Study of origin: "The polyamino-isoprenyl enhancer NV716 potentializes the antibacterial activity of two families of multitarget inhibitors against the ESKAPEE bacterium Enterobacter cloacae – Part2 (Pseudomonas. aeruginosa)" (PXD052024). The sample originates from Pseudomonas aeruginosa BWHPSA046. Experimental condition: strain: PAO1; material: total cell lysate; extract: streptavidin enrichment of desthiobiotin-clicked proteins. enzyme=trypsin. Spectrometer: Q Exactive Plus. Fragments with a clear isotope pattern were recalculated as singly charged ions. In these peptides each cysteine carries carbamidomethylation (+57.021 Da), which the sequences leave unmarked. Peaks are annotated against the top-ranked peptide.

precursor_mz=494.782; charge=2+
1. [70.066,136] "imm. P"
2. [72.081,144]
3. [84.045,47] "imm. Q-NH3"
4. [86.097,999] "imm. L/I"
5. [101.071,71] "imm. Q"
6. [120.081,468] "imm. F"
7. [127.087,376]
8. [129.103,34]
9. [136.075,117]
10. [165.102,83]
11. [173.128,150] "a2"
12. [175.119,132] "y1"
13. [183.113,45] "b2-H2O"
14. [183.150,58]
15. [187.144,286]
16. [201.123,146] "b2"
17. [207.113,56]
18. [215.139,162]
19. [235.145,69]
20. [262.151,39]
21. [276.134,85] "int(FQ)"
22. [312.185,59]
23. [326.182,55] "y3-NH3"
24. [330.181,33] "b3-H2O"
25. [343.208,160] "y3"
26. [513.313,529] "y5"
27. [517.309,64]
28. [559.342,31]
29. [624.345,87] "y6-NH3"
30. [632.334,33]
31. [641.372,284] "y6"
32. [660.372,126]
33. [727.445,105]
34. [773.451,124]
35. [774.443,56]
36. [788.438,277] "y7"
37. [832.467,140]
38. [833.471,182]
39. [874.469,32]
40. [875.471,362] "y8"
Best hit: ISFQGLPAR
Posterior probability: 99%
PTMs: none | Explained intensity: 63% | Backbone bonds with an ion: 6 of 8 | Protein match: Urocanate hydratase (hutU, Q9HU83) | Protein positions: 401-409 | Taxon: Pseudomonas aeruginosa | Order taken from the database: G5-L6, P7-A8